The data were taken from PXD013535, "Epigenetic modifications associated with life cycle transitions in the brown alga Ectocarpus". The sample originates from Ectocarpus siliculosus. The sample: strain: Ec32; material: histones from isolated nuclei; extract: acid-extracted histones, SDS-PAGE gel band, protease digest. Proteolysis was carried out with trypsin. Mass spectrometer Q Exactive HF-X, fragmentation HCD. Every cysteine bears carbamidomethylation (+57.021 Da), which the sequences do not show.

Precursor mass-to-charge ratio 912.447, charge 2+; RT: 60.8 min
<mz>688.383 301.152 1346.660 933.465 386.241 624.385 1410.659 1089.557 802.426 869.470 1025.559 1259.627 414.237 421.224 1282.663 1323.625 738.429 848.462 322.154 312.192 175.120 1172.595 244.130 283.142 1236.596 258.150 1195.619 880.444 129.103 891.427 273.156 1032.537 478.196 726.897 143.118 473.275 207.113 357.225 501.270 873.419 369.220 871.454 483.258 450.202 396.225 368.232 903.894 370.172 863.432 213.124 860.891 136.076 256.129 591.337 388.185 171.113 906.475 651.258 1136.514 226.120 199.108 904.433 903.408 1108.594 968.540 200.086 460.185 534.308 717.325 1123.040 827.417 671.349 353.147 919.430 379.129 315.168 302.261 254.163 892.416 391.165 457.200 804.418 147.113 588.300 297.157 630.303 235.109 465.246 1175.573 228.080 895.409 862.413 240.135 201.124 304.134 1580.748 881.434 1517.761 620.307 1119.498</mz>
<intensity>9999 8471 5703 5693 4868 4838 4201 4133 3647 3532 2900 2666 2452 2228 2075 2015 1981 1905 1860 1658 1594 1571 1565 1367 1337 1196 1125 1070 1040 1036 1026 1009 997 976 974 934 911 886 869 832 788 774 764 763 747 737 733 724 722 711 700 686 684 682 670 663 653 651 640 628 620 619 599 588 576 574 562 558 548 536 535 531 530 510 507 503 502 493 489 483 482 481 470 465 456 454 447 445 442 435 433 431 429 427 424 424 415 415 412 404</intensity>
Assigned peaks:
175.120 → y1 +R
322.154 → y2 +M[Oxidation]
421.224 → y3 +V
534.308 → y4 +L
688.383 → y6 +PG
802.426 → y7 +N
933.465 → y8 +M
1032.537 → y9 +V
1089.557 → y10 +G
1236.596 → y11 +M[Oxidation]
1323.625 → y12 +S
1410.659 → y13 +S
244.130 → b3 +SGV
301.152 → b4 +G
414.237 → b5 +I
501.270 → b6 +S
588.300 → b7 +S
891.427 → b10 +M[Oxidation]GV
1136.514 → b12 +MN
357.225 → y3-CH4SO
624.385 → y6-CH4SO
738.429 → y7-CH4SO
869.470 → y8-CH4SO
968.540 → y9-CH4SO
1025.559 → y10-CH4SO
1172.595 → y11-CH4SO
1259.627 → y12-CH4SO
1346.660 → y13-CH4SO
226.120 → b3-H2O
283.142 → b4-H2O
396.225 → b5-H2O
483.258 → b6-H2O
717.325 → b8-H2O
873.419 → b10-H2O
273.156 → a4
386.241 → a5
473.275 → a6
863.432 → a10
880.444 → precursor-CH4SO++
143.118 → internal GI-CO
171.113 → internal GI
201.124 → internal IS
304.134 → internal M[Oxidation]GV
379.129 → internal SSM[Oxidation]G
391.165 → internal SM[Oxidation]GV
Peptide: SGVGISSM[Oxidation]GVMNPGLVM[Oxidation]R 99%
Modified residues: oxidation on M8 and oxidation on M17
Elemental formula: C74H130N22O25S3
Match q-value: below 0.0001